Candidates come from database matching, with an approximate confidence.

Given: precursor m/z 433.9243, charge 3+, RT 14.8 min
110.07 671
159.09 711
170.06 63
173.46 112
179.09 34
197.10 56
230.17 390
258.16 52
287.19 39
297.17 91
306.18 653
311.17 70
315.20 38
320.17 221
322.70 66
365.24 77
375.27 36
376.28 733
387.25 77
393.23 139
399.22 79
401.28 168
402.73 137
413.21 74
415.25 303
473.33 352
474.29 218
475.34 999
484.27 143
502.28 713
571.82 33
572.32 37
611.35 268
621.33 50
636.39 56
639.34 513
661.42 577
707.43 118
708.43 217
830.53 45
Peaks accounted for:
y1 +K[TMT6plex]	376.28
y2 +V	475.34
y3 +W	661.42
b1 +[TMT6plex]-G	287.19
b2 +Q	415.25
b3 +S	502.28
b4 +H	639.34
b4++	320.17
b5++ +W	413.21
y3-NH3++	322.70
b3-H2O	484.27
b4-H2O	621.33
b4-H2O++	311.17
a2	387.25
a3	474.29
a4	611.35
immonium H	110.07
immonium W	159.09
cleaved tag	230.17
First choice: [TMT6plex]-GQSHWVK[TMT6plex]
Confidence in the match: high, 99%
Other contenders: -
Modified residues: a TMT 6/10/11-plex tag on the N-terminus and a TMT 6/10/11-plex tag on K7
Chemical formula: C54[13C]8H96N14[15N]2O14
Precursor error: +0.7 ppm
Matched intensity: 72%
Protein: Nucleoporin SEH1 (SEH1L, Q96EE3)
Residues: 99-105
Taxon: Homo sapiens
Measured neutral mass: 1298.751 Da

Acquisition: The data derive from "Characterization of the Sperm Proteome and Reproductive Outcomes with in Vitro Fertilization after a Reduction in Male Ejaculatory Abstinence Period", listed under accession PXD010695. The sample was prepared from Homo sapiens. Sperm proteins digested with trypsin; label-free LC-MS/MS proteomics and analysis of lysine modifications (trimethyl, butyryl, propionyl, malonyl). Experimental condition: material: sperm from semen; clinical group: normal. Protein cleavage by trypsin. The peptide ions were fragmented by HCD; the mass spectrometer was Orbitrap Fusion.